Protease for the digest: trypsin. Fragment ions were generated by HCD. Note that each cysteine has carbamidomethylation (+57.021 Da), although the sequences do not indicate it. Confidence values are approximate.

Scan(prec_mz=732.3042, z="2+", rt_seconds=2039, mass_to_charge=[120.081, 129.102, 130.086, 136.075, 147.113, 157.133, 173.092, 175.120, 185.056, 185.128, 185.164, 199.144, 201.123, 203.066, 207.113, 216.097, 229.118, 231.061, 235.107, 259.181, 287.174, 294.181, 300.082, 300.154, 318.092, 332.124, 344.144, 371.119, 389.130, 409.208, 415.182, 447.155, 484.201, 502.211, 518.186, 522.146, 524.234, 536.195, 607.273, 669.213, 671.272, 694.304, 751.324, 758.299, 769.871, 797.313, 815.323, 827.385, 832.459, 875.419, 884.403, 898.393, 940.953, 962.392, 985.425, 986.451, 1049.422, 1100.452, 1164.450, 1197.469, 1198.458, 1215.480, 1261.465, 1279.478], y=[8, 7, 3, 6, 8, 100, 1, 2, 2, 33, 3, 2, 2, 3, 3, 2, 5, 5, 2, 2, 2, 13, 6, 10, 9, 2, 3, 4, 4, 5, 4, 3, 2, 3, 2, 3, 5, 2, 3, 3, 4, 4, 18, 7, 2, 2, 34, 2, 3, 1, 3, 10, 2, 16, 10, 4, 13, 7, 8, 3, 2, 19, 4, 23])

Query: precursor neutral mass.
1462.594 Da = 2 × (m/z − 1.00728).

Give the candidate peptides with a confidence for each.
AIDDSFGSM[Oxidation]DDFK, 99%

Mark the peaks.
147.11 y1+, 294.18 y2+, 409.21 y3+, 524.23 y4+, 671.27 y5+, 758.30 y6+, 815.32 y7+, 962.39 y8+, 1049.42 y9+, 1164.45 y10+, 1279.48 y11+, 185.13 b2+, 300.15 b3+, 415.18 b4+, 502.21 b5+, 129.10 y1-H2O+, 130.09 y1-NH3+, 607.27 y5-CH4SO+, 694.30 y6-CH4SO+, 751.32 y7-CH4SO+, 797.31 y7-H2O+, 898.39 y8-CH4SO+, 985.43 y9-CH4SO+, 1100.45 y10-CH4SO+, 1215.48 y11-CH4SO+, 1261.47 y11-H2O+, 484.20 b5-H2O+, 157.13 a2+, 185.06 int. DS-H2O, 201.12 int. ID-CO, 203.07 int. DS, 207.11 int. SF-CO, 229.12 int. ID, 231.06 int. DD, 235.11 int. SF, 300.08 int. DDS-H2O, 318.09 int. DDS, 344.14 int. IDD, 120.08 immonium F

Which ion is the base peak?
The ion a2+ accounts for m/z 157.133: the first 2 residues (AI), charge 1+, minus CO.